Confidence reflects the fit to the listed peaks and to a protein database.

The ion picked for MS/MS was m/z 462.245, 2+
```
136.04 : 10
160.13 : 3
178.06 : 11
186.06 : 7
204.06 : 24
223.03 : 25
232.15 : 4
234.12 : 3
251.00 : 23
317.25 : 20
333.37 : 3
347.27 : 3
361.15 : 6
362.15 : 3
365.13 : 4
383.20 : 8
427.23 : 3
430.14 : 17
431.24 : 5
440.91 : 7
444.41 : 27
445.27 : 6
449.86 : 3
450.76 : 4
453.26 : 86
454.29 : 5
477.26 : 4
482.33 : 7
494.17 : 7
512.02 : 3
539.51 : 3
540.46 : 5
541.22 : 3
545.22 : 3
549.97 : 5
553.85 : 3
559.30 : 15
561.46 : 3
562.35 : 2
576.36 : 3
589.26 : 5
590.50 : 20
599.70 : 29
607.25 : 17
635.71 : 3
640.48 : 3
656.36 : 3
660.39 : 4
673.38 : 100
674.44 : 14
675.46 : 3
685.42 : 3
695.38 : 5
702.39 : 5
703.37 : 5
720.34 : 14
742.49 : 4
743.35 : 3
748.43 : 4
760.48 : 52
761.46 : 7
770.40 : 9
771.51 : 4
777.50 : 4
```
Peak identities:
y2+ +GK: 204.06
y3+ +I: 317.25
y4+ +I: 430.14
y5+ +E: 559.30
y6+ +N: 673.38
y7+ +S: 760.48
b2+ +YS: 251.00
b3+ +N: 365.13
b4+ +E: 494.17
b5+ +I: 607.25
b6+ +I: 720.34
b7+ +G: 777.50
y2-H2O+: 186.06
y6-NH3+: 656.36
b5-H2O+: 589.26
b6-H2O+: 702.39
a2+: 223.03
parent-H2O++: 453.26
y4+ isotope: 431.24
y6+ isotope: 674.44
y7+ isotope: 761.46
Proposed sequence: YSNEIIGK
Match confidence: very strong
Also possible: nothing close
Theoretical neutral mass: 922.4760 Da
Backbone bonds with an ion: 7 of 7
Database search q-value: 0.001
Precursor neutral mass: 922.475 Da
Order not shown by the fragments: none

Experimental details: Filter protein extraction (SDS, sonication, TCA precipitation), SDS-PAGE with ten gel slices per lane, in-gel trypsin digestion; C18 nanoLC (82 min gradient) on LTQ Orbitrap Elite, CID top 20 DDA. Sample conditions: organism: groundwater microbial community; material: filtered groundwater biomass; setting: high-CO2 cold-water geyser groundwater; extract: SDS protein extract, in-gel tryptic digest. The peptides result from digestion with trypsin. Acquisition details: instrument LTQ Orbitrap Elite, fragmentation CID. Fragments were measured at unit resolution, so match them within 0.5 m/z.